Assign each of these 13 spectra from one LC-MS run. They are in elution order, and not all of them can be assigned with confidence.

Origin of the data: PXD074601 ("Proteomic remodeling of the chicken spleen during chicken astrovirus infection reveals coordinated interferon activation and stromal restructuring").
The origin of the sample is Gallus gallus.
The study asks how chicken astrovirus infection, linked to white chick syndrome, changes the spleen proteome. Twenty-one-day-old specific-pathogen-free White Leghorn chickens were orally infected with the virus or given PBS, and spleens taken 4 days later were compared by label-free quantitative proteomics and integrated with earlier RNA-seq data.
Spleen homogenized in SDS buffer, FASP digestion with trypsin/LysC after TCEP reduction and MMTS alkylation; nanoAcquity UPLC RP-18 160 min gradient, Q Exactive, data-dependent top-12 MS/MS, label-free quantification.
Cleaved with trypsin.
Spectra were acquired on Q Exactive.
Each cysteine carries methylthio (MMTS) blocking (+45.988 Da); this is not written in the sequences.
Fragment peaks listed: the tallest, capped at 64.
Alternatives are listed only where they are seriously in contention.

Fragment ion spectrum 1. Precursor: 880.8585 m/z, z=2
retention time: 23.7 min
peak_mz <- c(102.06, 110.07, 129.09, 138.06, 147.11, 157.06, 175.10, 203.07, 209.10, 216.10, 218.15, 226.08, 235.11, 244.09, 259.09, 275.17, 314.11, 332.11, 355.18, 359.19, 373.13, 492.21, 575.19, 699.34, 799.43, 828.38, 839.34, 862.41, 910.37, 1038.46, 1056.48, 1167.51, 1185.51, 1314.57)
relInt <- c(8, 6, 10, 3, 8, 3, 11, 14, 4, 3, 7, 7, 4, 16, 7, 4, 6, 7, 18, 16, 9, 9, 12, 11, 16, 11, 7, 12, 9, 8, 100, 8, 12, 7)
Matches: {"SDENEEPMETDQHAK with an M+1 precursor": "very high, 99%"}
Intensity explained: 68%; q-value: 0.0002
Annotated peaks:
| m/z | ion |
|---|---|
| 1056.48 | y9 |
| 244.09 | int(EN) |
| 203.07 | b2 |
| 575.19 | b5 |
| 1185.51 | y10 |
| 699.34 | y6 |
| 828.38 | y7 |
| 373.13 | int(ENE) |
| 147.11 | y1 |
| 1038.46 | y9-H2O |
| 1167.51 | y10-H2O |
| 102.06 | imm. E |
| 332.11 | b3 |
| 226.08 | int(EN-H2O) |
| 1314.57 | y11 |
| 259.09 | int(EE) |
| 218.15 | y2 |
| 110.07 | imm. H |
| 209.10 | int(HA) |
| 216.10 | int(EN-CO) |

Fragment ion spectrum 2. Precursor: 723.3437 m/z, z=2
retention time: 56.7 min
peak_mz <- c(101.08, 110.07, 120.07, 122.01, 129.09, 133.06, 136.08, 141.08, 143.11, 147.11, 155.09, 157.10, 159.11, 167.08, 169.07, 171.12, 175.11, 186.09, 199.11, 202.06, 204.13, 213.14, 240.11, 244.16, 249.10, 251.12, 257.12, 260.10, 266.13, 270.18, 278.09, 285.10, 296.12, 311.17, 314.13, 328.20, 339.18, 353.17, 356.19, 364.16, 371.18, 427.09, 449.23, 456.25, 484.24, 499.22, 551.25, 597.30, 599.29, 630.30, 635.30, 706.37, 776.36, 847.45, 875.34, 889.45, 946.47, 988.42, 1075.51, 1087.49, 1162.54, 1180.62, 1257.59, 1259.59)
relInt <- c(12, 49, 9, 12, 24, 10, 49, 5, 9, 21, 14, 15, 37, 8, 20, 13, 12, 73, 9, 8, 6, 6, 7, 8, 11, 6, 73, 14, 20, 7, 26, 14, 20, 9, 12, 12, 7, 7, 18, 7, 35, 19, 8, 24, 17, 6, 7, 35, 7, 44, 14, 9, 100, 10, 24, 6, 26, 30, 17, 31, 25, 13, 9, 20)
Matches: {"SVPSEGLPQSDAMK": "high, 90%"}
Intensity explained: 26%
Annotated peaks:
| m/z | ion |
|---|---|
| 776.36 | y7 |
| 630.30 | y12^2 |
| 946.47 | y9 |
| 1162.54 | y11 |
| 147.11 | y1 |
| 1259.59 | y12 |
| 296.12 | int(PSE-H2O) |
| 484.24 | int(PSEGL) |
| 1075.51 | y10 |
| 314.13 | int(PSE) |
| 551.25 | y5 |
| 499.22 | int(PQSDA) |
| 889.45 | y8 |

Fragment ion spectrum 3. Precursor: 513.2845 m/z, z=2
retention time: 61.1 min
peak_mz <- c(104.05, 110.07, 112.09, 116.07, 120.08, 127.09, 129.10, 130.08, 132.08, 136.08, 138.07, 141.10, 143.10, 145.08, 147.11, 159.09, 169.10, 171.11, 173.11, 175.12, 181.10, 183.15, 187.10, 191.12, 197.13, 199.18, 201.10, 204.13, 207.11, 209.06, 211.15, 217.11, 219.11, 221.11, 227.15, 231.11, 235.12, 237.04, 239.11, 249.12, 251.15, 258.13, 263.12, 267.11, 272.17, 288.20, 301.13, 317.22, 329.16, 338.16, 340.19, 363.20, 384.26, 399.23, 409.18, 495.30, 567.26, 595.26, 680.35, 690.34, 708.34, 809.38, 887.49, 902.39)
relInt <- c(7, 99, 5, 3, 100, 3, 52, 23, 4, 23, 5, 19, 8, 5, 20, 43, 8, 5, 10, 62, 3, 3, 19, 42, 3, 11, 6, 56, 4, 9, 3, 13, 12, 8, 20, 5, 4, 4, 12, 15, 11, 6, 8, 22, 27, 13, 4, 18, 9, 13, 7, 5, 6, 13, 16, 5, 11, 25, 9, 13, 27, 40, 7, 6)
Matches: {"HEAAWLIGK with an M+1 precursor": "very high, 99%"}
Intensity explained: 36%; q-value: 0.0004
Annotated peaks:
| m/z | ion |
|---|---|
| 110.07 | imm. H |
| 204.13 | y2 |
| 159.09 | imm. W |
| 708.34 | b6 |
| 595.26 | b5 |
| 267.11 | b2 |
| 147.11 | y1 |
| 317.22 | y3 |
| 409.18 | b4 |
| 690.34 | b6-H2O |
| 239.11 | a2 |
| 567.26 | a5 |
| 680.35 | a6 |
| 329.16 | int(AAW) |
| 887.49 | y8 |

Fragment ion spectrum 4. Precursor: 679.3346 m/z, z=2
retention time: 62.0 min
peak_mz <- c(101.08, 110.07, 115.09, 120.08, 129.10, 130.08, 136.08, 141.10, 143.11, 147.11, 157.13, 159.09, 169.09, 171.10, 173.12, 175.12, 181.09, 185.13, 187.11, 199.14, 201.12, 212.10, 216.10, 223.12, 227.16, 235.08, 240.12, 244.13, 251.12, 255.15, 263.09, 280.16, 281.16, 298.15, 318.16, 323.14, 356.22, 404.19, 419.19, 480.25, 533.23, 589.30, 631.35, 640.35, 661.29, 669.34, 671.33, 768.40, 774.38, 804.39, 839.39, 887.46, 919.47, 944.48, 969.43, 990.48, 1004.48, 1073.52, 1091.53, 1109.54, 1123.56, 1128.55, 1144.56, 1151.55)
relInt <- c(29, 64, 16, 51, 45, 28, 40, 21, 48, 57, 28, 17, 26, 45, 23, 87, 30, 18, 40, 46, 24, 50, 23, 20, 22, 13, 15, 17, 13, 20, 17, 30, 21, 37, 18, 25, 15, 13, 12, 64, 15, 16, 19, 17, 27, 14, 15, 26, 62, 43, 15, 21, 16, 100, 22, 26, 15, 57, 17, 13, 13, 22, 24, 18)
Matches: {"GGPAEGLLQENDR with an M+2 precursor": "very high, 99%"}
Intensity explained: 24%; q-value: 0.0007
Annotated peaks:
| m/z | ion |
|---|---|
| 944.48 | y8 |
| 175.12 | y1 |
| 774.38 | y6 |
| 1073.52 | y9 |
| 212.10 | b3 |
| 661.29 | y5 |
| 1144.56 | y10 |
| 887.46 | y7 |
| 533.23 | y4 |
| 404.19 | y3 |

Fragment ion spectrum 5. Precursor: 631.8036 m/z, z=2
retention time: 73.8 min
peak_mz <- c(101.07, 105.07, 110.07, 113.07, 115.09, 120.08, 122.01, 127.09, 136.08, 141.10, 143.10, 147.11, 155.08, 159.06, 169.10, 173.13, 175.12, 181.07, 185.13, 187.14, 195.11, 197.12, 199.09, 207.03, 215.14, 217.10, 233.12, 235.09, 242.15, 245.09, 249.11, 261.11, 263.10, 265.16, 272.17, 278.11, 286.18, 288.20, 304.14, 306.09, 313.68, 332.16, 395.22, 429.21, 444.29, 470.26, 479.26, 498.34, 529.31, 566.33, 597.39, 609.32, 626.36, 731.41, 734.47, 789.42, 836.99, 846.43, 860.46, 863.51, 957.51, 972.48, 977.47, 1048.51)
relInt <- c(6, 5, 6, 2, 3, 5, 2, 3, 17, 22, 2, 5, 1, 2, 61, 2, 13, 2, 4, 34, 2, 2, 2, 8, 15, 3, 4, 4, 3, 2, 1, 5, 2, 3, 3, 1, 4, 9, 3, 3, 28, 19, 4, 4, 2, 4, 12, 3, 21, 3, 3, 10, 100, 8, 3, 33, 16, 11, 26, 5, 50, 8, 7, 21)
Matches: {"CGVPAYPPAVSR": "high, 85%"}
Intensity explained: 60%; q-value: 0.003; Specificity: one end was not made by the enzyme
Annotated peaks:
| m/z | ion |
|---|---|
| 626.36 | y6 |
| 169.10 | int(PA) |
| 957.51 | y9 |
| 789.42 | y7 |
| 313.68 | y6^2 |
| 860.46 | y8 |
| 141.10 | int(PA-CO) |
| 529.31 | y5 |
| 332.16 | int(PAY) |
| 136.08 | imm. Y |
| 479.26 | y9^2 |
| 395.22 | y7^2 |
| 470.26 | y9-H2O^2 |
| 429.21 | int(PAYP) |
| 306.09 | b3 |
| 122.01 | a1 |
| 195.11 | int(PP) |

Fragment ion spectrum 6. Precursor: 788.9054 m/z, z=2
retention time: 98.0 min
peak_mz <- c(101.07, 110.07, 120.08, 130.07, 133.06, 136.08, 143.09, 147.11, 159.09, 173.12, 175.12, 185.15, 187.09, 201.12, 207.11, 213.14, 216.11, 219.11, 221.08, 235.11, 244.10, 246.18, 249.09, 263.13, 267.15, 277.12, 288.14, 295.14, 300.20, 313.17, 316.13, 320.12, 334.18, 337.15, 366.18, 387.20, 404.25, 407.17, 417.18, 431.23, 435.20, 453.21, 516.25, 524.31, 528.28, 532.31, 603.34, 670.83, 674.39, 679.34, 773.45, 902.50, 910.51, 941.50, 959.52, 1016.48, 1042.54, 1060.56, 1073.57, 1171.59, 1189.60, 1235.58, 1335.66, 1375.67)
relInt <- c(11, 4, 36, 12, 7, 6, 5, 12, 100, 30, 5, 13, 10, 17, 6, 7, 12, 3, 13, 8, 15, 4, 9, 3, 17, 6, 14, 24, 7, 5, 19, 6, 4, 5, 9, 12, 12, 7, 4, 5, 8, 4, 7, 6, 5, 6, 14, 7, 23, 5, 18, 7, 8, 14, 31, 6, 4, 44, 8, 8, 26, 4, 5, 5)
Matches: {"SLWETGEVAAQSAVK with an M+1 precursor": "very high, 99%"}
Intensity explained: 52%; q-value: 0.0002
Annotated peaks:
| m/z | ion |
|---|---|
| 159.09 | imm. W |
| 1060.56 | y11 |
| 959.52 | y10 |
| 1189.60 | y12 |
| 674.39 | y7 |
| 316.13 | int(WE) |
| 773.45 | y8 |
| 201.12 | b2 |
| 603.34 | y6 |
| 941.50 | y10-H2O |
| 404.25 | y4 |
| 387.20 | b3 |
| 147.11 | y1 |
| 101.07 | imm. Q |
| 1171.59 | y12-H2O |
| 516.25 | b4 |
| 902.50 | y9 |
| 532.31 | y5 |
| 679.34 | y13-H2O^2 |
| 1375.67 | y13 |
| 417.18 | int(WET) |
| 246.18 | y2 |
| 1042.54 | y11-H2O |

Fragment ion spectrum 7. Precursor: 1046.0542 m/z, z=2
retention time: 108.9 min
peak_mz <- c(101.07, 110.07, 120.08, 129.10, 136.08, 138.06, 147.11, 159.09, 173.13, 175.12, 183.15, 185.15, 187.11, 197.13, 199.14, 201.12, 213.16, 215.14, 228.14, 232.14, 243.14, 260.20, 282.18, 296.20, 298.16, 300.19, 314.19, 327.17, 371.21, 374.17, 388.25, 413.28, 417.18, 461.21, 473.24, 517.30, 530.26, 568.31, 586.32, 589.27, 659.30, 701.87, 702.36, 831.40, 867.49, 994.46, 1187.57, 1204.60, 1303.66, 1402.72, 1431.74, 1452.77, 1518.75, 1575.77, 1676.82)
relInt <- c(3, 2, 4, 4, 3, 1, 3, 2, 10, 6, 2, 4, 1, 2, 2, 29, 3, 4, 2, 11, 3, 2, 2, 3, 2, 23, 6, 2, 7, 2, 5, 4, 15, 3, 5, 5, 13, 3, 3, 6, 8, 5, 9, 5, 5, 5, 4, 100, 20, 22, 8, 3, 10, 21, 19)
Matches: {"TVVLTGSQVPIYELQNDGR with an M+2 precursor": "very high, 99%"}
Intensity explained: 71%; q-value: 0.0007
Annotated peaks:
| m/z | ion |
|---|---|
| 1204.60 | y10 |
| 201.12 | b2 |
| 300.19 | b3 |
| 1575.77 | y14 |
| 1303.66 | y11 |
| 1676.82 | y15 |
| 232.14 | y2 |
| 173.13 | a2 |
| 1518.75 | y13 |
| 702.36 | y6 |
| 1431.74 | y12 |
| 175.12 | y1 |
| 589.27 | y5 |
| 994.46 | y8 |
| 831.40 | y7 |
| 867.49 | b9-H2O |
| 215.14 | int(LT) |
| 1187.57 | y10-NH3 |
| 413.28 | b4 |
| 213.16 | int(VL) |
| 243.14 | int(EL) |
| 461.21 | y4 |
| 136.08 | imm. Y |
| 101.07 | imm. Q |
| 374.17 | int(TGSQ) |
| 199.14 | int(VV) |
| 228.14 | int(QV) |
| 282.18 | b3-H2O |
| 197.13 | int(VP) |

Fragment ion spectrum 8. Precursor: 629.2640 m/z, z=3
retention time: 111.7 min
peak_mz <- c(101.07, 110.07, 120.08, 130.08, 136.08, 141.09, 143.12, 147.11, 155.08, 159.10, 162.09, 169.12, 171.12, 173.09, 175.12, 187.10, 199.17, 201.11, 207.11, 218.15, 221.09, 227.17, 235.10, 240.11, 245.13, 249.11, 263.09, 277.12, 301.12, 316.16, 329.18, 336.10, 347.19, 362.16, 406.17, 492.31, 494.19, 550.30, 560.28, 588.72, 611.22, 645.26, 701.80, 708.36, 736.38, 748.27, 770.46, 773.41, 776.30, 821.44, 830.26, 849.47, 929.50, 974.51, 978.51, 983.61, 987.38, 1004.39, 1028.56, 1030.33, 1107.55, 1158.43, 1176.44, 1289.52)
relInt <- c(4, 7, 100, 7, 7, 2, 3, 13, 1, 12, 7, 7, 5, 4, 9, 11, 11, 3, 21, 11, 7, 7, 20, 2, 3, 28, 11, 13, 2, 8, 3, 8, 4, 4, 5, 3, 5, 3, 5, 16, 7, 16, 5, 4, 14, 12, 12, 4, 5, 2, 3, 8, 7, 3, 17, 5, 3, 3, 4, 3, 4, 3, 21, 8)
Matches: {"FSVCLLGDQQHCDEAK with an M+1 precursor": "very high, 99%"}
Intensity explained: 53%; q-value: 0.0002
Annotated peaks:
| m/z | ion |
|---|---|
| 120.08 | imm. F |
| 1176.44 | y10 |
| 207.11 | a2 |
| 645.26 | y11^2 |
| 588.72 | y10^2 |
| 147.11 | y1 |
| 748.27 | y6 |
| 263.09 | int(CL) |
| 218.15 | y2 |
| 316.16 | b3-H2O |
| 1289.52 | y11 |
| 336.10 | int(SVC) |
| 110.07 | imm. H |
| 227.17 | int(LL) |
| 611.22 | y5 |
| 701.80 | y12^2 |
| 494.19 | y8-NH3^2 |
| 776.30 | y13^2 |
| 362.16 | int(VCL) |
| 347.19 | y3 |
| 101.07 | imm. Q |
| 329.18 | y3-H2O |
| 1004.39 | y8 |
| 1158.43 | y10-H2O |
| 301.12 | int(GDQ) |

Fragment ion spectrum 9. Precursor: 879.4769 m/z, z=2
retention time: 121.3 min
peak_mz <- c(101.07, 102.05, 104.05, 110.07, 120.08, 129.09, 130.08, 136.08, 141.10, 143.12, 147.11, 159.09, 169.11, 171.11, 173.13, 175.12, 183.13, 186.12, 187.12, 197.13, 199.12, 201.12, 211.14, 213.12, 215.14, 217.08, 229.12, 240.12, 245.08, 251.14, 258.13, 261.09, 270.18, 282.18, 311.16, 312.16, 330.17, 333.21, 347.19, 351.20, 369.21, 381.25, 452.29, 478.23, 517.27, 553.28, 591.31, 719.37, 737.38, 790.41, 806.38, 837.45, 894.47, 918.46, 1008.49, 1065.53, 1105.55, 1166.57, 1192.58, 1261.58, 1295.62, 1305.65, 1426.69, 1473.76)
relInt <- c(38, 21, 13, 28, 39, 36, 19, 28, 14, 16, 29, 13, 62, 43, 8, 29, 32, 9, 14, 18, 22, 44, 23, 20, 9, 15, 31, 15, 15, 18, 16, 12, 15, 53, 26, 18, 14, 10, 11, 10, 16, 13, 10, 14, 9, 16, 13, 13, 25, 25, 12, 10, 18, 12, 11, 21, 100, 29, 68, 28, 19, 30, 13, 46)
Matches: {"VALPALSPTMQMGTIAR with an M+1 precursor": "very high, 99%"}
Intensity explained: 28%; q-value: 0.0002
Annotated peaks:
| m/z | ion |
|---|---|
| 1105.55 | y10 |
| 1192.58 | y11 |
| 1473.76 | y14 |
| 171.11 | b2 |
| 175.12 | y1 |
| 737.38 | y14^2 |
| 143.12 | a2 |
| 369.21 | int(PALS) |
| 553.28 | y10^2 |
| 381.25 | b4 |
| 104.05 | imm. M |
| 1008.49 | y9 |
| 452.29 | b5 |

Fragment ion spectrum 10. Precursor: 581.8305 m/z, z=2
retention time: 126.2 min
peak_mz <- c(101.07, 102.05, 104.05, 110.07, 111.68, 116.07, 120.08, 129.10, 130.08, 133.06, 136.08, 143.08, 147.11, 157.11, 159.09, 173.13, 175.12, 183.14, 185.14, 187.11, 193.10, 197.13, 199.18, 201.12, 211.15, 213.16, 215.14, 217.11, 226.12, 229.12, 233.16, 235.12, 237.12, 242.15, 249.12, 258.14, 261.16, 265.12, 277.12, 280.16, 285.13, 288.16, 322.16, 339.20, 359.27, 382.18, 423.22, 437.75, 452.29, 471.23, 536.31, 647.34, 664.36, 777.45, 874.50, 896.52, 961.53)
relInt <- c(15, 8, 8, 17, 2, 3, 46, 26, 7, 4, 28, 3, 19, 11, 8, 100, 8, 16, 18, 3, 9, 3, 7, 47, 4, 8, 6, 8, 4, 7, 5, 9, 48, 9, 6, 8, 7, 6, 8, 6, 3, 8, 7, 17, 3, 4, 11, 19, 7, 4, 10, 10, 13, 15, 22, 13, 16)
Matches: {"SLSPLQLFEK with an M+1 precursor": "very high, 99%"}
Intensity explained: 60%; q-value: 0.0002
Annotated peaks:
| m/z | ion |
|---|---|
| 173.13 | a2 |
| 201.12 | b2 |
| 120.08 | imm. F |
| 129.10 | y1-H2O |
| 874.50 | y7 |
| 437.75 | y7^2 |
| 147.11 | y1 |
| 339.20 | int(PLQ) |
| 961.53 | y8 |
| 777.45 | y6 |
| 101.07 | imm. Q |
| 664.36 | y5 |
| 423.22 | y3 |
| 536.31 | y4 |
| 647.34 | y5-NH3 |
| 242.15 | int(LQ) |
| 288.16 | b3 |
| 277.12 | int(FE) |
| 258.14 | y2-H2O |
| 452.29 | int(PLQL) |
| 261.16 | int(LF) |
| 249.12 | int(FE-CO) |
| 233.16 | int(LF-CO) |
| 211.15 | int(PL) |

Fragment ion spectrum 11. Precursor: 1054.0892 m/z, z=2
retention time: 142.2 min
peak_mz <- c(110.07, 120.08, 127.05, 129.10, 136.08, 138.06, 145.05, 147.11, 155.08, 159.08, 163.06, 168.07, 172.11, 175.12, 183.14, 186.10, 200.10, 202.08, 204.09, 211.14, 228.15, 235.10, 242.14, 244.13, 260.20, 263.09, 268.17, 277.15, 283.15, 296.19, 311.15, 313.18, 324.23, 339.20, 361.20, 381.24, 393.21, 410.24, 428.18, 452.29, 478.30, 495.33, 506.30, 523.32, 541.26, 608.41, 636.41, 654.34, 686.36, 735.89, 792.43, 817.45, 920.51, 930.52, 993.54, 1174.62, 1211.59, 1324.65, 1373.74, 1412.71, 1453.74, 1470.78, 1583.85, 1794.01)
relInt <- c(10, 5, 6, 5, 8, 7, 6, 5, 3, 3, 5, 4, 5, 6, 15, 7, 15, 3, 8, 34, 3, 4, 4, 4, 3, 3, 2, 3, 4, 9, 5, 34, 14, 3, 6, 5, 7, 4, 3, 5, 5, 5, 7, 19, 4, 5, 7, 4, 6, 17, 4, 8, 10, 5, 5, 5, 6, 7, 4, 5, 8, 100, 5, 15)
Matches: {"QALPLIPGSGEIINTDNLIK with an M+1 precursor": "high, 90%"}
Intensity explained: 66%; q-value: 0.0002
Annotated peaks:
| m/z | ion |
|---|---|
| 1470.78 | y14 |
| 211.14 | int(LP) |
| 313.18 | b3 |
| 523.32 | b5 |
| 735.89 | y14^2 |
| 1794.01 | y17 |
| 200.10 | b2 |
| 324.23 | int(LPL) |
| 1453.74 | y14-NH3 |
| 817.45 | y7 |
| 636.41 | b6 |
| 506.30 | b5-NH3 |
| 393.21 | b4-NH3 |
| 686.36 | y6-NH3 |
| 1583.85 | y15 |
| 478.30 | int(PLIPG) |
| 608.41 | a6 |
| 129.10 | y1-H2O |
| 172.11 | a2 |
| 930.52 | y8 |
| 495.33 | a5 |
| 147.11 | y1 |
| 792.43 | y15^2 |
| 410.24 | b4 |
| 541.26 | int(PGSGEI) |
| 1373.74 | y13 |
| 428.18 | int(PGSGE) |
| 260.20 | y2 |
| 155.08 | int(PG) |
| 202.08 | int(GSG) |
| 268.17 | int(IPG) |

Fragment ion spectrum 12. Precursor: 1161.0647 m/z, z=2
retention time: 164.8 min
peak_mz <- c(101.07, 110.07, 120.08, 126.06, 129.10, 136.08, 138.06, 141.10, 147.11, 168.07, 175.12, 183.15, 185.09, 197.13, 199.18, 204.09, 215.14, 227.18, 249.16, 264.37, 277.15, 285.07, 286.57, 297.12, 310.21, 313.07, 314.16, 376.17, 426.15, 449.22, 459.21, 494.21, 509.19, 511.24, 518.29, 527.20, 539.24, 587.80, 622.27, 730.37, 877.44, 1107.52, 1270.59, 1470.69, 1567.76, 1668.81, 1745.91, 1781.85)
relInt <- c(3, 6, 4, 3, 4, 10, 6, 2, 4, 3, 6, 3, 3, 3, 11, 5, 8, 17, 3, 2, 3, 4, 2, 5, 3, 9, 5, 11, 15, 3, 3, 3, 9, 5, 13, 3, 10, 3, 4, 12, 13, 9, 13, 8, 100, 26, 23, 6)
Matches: {"LLCYLTPSIYTEFPDETLR with an M+1 precursor": "very high, 99%"}
Intensity explained: 69%; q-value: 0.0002
Annotated peaks:
| m/z | ion |
|---|---|
| 1567.76 | y13 |
| 1668.81 | y14 |
| 227.18 | b2 |
| 426.15 | int(LCY) |
| 877.44 | y7 |
| 1270.59 | y10 |
| 518.29 | y4 |
| 730.37 | y6 |
| 376.17 | b3 |
| 199.18 | a2 |
| 136.08 | imm. Y |
| 539.24 | b4 |
| 1107.52 | y9 |
| 215.14 | int(LT) |
| 175.12 | y1 |
| 120.08 | imm. F |
| 527.20 | int(CYLT) |
| 277.15 | int(YL) |
| 459.21 | int(DETL) |
| 185.09 | int(PS) |
| 249.16 | int(YL-CO) |
| 197.13 | int(LT-H2O) |

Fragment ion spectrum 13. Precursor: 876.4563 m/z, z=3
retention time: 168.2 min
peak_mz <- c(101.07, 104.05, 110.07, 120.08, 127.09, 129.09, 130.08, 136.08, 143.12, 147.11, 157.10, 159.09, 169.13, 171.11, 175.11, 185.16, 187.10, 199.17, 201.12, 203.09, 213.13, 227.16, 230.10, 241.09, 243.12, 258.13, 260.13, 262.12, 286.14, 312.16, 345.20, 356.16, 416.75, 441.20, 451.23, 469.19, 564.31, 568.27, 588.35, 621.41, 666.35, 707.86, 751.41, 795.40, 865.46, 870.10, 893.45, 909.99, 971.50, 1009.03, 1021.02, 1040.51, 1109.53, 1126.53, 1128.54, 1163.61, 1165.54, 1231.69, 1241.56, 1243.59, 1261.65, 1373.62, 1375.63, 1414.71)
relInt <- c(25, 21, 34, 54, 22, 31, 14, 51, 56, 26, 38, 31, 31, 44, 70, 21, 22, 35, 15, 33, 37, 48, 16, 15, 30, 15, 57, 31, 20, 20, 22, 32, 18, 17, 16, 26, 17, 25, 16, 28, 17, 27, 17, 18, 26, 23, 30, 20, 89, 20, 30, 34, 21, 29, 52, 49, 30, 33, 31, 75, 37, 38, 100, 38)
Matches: {"AVTSAIAHLLGEVAQGNENYTGIAAR with an M+1 precursor": "low, 55%"}
Annotated peaks:
| m/z | ion |
|---|---|
| 143.12 | a2 |
| 136.08 | imm. Y |
| 171.11 | b2 |
| 110.07 | imm. H |
| 865.46 | y8 |
| 101.07 | imm. Q |
| 751.41 | b8 |
| 588.35 | y6 |